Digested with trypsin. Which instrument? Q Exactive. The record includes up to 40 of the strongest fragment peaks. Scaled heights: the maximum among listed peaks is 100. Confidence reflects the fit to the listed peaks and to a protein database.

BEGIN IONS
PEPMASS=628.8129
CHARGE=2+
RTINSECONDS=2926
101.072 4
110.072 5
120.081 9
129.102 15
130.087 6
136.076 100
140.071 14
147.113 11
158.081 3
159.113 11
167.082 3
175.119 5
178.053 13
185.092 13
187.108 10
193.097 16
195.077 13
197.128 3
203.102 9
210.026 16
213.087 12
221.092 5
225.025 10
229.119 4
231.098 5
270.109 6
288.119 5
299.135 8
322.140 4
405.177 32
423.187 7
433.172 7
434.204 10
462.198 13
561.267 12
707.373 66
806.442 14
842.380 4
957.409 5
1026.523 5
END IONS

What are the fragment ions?
147.113 is y1, 707.373 is y6, 806.442 is y7, 1026.523 is y9, 231.098 is b2, 288.119 is b3, 129.102 is y1-H2O, 130.087 is y1-NH3, 213.087 is b2-H2O, 270.109 is b3-H2O, 433.172 is b4-H2O, 203.102 is a2, 167.082 is int. PS-H2O, 185.092 is int. PS, 193.097 is int. GY-CO, 197.128 is int. VP, 221.092 is int. GY, 299.135 is int. PSN, 322.140 is int. TGY, 462.198 is int. PSNY, 561.267 is int. PSNYV, 136.076 is imm(Y)

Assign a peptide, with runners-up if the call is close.
1) ETGYVPSNYVK - 0.99

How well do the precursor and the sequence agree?
A theoretical m/z of 628.8115 puts the error at +2.2 ppm.

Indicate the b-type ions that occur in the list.
b2 and b3.

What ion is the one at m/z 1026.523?
m/z 1026.523, ion y9, the last 9 residues (GYVPSNYVK), charge 1+.

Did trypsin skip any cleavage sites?
None present.